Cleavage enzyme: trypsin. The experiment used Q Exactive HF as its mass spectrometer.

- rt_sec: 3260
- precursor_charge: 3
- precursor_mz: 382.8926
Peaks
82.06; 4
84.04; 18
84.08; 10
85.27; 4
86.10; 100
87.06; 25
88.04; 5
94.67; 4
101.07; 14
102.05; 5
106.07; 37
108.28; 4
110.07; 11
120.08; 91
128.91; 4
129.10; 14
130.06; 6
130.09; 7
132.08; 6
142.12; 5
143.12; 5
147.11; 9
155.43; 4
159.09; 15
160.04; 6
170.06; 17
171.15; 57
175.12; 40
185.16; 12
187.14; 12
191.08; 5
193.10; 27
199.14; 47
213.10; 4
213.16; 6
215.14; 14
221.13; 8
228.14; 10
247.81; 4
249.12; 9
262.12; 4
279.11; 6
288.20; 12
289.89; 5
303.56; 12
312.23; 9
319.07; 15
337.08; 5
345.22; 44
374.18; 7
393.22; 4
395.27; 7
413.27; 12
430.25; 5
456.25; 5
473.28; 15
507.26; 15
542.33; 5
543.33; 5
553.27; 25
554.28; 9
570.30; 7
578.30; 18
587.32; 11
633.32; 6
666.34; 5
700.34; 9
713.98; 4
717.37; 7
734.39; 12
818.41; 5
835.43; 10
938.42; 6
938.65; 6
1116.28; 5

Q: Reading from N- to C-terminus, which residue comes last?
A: Arginine, i.e. R.

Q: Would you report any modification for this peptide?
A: No, none to report.

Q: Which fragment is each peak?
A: 84.04: imm(Q-NH3); 86.10: imm(L/I); 87.06: imm(N); 101.07: imm(Q); 120.08: imm(F); 171.15: a2; 175.12: y1; 185.16: int. VI-CO; 187.14: int. IT-CO; 199.14: b2; 213.16: int. VI; 215.14: int. IT; 221.13: int. TF-CO; 249.12: int. TF; 262.12: int. FN; 288.20: y2; 312.23: b3; 345.22: y3; 395.27: b4-H2O; 413.27: b4; 456.25: y4-NH3; 473.28: y4; 542.33: b5-H2O; 570.30: y5-NH3; 587.32: y5; 717.37: y6-NH3; 734.39: y6; 818.41: y7-NH3; 835.43: y7

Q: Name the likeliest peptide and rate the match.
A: VVITFNQGLR (confidence 99%)

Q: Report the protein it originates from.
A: Acetyl-coenzyme A synthetase (ACSS1, A4FUC5), residues 201 to 210; the same sequence is also encoded elsewhere (other genes: 1).

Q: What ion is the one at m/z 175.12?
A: Ion y1 is the peak at m/z 175.12: the last residue (R), charge 1+.